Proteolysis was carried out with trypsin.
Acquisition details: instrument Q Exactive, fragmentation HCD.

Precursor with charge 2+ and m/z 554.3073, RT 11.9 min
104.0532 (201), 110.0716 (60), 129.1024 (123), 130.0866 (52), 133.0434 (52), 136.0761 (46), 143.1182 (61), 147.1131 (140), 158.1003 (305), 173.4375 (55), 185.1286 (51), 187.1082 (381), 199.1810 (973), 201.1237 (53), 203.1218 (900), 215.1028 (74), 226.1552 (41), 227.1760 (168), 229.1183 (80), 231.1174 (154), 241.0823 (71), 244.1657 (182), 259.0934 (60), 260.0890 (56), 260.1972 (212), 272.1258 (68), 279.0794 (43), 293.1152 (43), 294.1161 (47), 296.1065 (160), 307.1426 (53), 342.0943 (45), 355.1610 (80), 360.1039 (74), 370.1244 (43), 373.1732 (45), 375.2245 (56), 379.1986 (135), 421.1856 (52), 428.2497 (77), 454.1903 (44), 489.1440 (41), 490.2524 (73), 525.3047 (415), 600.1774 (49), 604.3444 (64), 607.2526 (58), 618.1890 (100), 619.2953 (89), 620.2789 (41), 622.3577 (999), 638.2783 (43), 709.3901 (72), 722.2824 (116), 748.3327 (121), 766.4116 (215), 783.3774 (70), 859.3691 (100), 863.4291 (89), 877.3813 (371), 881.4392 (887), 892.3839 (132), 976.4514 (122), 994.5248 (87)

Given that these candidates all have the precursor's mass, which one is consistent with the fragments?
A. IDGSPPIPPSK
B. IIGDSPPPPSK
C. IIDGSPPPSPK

IIDGSPPPSPK, listed as C. Ion types: b and y; matched: 5 for A, 8 for B and 10 for C.

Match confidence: secure
Interpreted peaks: 622.3577 y6, 199.1810 a2, 881.4392 y9, 525.3047 y5, 766.4116 y8, 244.1657 y2, 227.1760 b2, 147.1131 y1, 379.1986 internal SPPP, 129.1024 y1-H2O, 863.4291 y9-H2O, 994.5248 y10, 229.1183 internal ID, 428.2497 y4, 709.3901 y7, 604.3444 y6-H2O, 260.0890 internal DGS, 201.1237 internal ID-CO, 130.0866 y1-NH3, 373.1732 internal IDGS, 226.1552 y2-H2O